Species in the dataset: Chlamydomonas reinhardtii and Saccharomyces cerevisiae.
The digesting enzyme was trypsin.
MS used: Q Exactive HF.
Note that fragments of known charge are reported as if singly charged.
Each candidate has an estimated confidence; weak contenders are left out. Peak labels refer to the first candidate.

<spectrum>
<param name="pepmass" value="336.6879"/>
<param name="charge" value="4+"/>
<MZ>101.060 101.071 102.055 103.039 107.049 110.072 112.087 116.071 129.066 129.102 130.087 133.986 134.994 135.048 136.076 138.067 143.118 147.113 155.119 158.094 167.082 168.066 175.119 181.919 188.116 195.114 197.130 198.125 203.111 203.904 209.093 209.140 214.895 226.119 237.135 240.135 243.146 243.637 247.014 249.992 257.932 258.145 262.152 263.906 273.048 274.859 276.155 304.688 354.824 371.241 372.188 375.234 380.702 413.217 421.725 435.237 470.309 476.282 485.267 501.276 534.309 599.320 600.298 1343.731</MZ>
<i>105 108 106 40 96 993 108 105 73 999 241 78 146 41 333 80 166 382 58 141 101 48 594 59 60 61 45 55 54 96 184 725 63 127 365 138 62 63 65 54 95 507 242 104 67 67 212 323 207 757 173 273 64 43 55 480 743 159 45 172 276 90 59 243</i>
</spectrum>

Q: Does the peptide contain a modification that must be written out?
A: No modifications to list.

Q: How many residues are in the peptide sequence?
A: 11 amino acid residues.

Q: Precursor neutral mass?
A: 1342.722 Da, which is the difference m/z − 1.00728 multiplied by 4.

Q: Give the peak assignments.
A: 147.113: y1 | 276.155: y2 | 188.116: y3^2 | 243.146: b2 | 372.188: b3 | 485.267: b4 | 599.320: b5 | 129.102: y1-H2O | 130.087: y1-NH3 | 258.145: y2-H2O | 600.298: y5-NH3 | 421.725: y7-NH3^2 | 226.119: b2-NH3 | 1343.731: precursor | 101.071: immonium Q | 102.055: immonium E

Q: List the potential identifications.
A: NKELNKQNVEK - high

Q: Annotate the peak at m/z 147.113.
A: At m/z 147.113: y1, corresponding to the last residue (K), charge 1+.

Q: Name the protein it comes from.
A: Eukaryotic translation initiation factor 5B (FUN12, P39730, Saccharomyces cerevisiae), residues 124 to 134.

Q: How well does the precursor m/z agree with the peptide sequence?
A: Theory gives m/z 336.6874; the error is then +1.5 ppm.